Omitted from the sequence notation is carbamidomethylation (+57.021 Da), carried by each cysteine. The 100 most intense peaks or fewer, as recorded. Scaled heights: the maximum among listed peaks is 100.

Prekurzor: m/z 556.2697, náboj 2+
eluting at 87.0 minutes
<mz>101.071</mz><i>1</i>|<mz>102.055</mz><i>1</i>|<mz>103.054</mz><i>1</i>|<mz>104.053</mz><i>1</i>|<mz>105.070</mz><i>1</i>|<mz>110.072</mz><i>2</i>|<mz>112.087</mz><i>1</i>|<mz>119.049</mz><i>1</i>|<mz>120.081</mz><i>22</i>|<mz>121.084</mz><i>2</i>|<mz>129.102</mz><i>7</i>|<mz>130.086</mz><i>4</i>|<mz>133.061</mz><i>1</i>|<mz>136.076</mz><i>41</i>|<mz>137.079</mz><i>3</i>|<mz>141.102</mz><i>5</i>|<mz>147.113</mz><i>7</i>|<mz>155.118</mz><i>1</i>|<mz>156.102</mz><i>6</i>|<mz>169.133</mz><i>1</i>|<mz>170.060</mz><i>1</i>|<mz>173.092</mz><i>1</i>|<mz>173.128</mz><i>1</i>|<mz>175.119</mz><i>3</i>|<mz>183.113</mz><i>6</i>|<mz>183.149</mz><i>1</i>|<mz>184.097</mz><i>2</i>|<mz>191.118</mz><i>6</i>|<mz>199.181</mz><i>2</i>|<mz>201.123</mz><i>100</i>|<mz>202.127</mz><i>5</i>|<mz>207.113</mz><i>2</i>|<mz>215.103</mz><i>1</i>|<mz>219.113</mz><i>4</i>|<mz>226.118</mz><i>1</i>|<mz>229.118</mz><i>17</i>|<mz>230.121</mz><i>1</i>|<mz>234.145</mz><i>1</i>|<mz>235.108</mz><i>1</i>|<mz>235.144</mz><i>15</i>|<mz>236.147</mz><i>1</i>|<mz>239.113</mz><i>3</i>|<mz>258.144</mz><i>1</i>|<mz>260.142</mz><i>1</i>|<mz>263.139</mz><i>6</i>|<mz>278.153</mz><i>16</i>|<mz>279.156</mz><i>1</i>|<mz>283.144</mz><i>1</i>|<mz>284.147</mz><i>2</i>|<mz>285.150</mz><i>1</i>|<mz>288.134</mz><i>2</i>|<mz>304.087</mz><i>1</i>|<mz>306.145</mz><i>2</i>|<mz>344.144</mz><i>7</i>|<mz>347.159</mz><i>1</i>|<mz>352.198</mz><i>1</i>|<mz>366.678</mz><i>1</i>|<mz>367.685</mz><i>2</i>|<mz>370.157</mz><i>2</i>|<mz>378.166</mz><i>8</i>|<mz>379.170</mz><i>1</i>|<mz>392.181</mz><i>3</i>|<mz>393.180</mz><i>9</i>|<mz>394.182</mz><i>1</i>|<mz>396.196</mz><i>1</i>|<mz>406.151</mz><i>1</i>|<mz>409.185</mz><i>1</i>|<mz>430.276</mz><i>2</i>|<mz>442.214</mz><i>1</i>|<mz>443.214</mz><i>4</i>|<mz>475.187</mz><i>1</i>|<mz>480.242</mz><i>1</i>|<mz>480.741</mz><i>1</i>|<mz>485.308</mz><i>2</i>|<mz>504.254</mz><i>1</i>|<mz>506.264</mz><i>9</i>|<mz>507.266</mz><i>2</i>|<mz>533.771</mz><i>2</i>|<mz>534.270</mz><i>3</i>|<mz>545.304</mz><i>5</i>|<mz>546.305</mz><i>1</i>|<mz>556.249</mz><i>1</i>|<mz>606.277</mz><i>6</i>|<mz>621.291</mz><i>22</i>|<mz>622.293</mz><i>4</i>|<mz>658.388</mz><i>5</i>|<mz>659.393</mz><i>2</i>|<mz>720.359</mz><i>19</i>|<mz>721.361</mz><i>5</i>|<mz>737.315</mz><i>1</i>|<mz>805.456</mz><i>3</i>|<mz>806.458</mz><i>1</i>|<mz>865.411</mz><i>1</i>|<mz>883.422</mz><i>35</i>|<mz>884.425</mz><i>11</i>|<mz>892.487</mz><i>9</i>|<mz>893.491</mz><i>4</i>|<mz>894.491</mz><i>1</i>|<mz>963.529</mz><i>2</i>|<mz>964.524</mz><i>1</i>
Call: DIYVDLDMK
Confidence: almost certain, 99%
Monoisotopic mass: 1110.5267 Da
Precursor error: -1.7 ppm
Organism: Homo sapiens
Measured neutral mass: 1110.525 Da
Residues the ladder does not order: D1-I2
Fragment assignments: 104.053: imm M; 129.102: y(1)-H2O; 130.086: y(1)-NH3; 136.076: imm Y; 137.079: imm Y isotope; 147.113: y(1); 201.123: a(2); 202.127: a(2) isotope; 215.103: internal VD; 229.118: b(2); 230.121: b(2) isotope; 235.144: internal YV-CO; 236.147: internal YV-CO isotope; 260.142: y(2)-H2O; 263.139: internal YV; 278.153: y(2); 279.156: y(2) isotope; 344.144: internal DLD; 378.166: internal YVD; 379.170: internal YVD isotope; 392.181: b(3); 393.180: y(3); 394.182: y(3) isotope; 442.214: y(7)(2+); 443.214: internal VDLD; 475.187: internal DLDM; 506.264: y(4); 507.266: y(4) isotope; 606.277: b(5); 621.291: y(5); 622.293: y(5) isotope; 720.359: y(6); 721.361: y(6) isotope; 865.411: y(7)-H2O; 883.422: y(7); 884.425: y(7) isotope

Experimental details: Sample: Homo sapiens. The sample: extract: depleted plasma, basic reversed-phase peptide fraction; fraction: 5. enzyme=trypsin. Which fragmentation method? HCD.